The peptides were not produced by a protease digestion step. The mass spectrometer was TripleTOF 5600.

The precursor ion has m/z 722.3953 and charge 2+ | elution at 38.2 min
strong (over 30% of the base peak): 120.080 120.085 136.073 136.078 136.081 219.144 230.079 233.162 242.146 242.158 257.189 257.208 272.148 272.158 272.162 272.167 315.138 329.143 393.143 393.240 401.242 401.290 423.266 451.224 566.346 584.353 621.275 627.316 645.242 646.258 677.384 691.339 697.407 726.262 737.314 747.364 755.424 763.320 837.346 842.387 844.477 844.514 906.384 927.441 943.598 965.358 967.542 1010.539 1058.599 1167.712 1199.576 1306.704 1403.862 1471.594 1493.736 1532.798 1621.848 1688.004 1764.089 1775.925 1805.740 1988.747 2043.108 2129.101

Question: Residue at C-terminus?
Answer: Glycine (G)

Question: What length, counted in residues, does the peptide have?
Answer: Residue count: 14.

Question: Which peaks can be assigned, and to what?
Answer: 272.162 -> y3 +PVG, 747.364 -> y7, 242.146 -> b2 +LQ, 584.353 -> b6, 697.407 -> b7 +L, 844.477 -> b8 +F, 943.598 -> b9 +V, 1058.599 -> b10 +D, 566.346 -> b6-H2O, 120.080 -> imm. F

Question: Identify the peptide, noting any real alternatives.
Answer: LQAASLLFVDNPVG (confidence 99%)

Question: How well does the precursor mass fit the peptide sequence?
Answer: The calculated m/z equals 722.3957; accordingly, the error equals -0.6 ppm.

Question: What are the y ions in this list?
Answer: y3 and y7.